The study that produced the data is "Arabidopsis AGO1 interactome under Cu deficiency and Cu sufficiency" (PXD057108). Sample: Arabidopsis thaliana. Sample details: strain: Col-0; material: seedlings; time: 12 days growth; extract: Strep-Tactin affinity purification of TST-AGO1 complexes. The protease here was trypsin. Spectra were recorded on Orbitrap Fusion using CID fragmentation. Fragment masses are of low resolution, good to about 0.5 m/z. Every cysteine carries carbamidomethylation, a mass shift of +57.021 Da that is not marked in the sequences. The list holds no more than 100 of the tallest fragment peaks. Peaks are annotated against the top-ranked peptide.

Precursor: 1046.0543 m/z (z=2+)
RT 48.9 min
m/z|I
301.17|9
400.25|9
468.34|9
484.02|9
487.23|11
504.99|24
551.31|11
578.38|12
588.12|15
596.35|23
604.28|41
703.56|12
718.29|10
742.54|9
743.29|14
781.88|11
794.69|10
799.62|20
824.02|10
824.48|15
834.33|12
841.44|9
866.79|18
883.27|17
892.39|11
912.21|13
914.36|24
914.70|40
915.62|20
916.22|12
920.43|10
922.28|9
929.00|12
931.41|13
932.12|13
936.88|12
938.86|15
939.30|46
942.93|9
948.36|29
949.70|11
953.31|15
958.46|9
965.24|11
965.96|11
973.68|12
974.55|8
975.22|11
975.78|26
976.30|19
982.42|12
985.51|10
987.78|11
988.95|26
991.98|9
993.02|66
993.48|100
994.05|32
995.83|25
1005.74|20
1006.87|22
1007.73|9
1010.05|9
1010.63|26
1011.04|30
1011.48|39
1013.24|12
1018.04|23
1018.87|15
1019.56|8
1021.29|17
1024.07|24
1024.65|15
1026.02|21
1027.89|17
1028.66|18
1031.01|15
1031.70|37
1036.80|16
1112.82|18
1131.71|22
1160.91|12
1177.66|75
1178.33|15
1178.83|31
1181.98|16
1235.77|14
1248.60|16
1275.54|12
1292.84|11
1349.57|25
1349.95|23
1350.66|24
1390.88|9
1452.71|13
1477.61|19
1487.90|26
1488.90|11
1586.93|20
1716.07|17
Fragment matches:
487.23: y4-H2O
596.35: b6-H2O
604.28: y5
742.54: b7
799.62: b8
824.48: y15(2+)
914.70: b9
915.62: b9 13C
939.30: y17(2+)
993.48: b10-H2O
1011.48: b10
1177.66: y10
1275.54: b12 or y11-NH3
1349.57: y12
1477.61: y13
1487.90: b14
1488.90: b14 13C
1586.93: b15
1716.07: b16
Leading candidate: TLTQGLKGDPTYLVVENDK
Probability: 99%
Modifications: none | Chemical formula: C92H151N23O32 | Calculated mass: 2090.0895 Da | Share of listed intensity explained: 30% | Bonds covered: 10 of 18 | Precursor neutral mass: 2090.094 Da | Order taken from the database: T1-L2, T3-Q4, G5-L6, T11-V14, N17-K19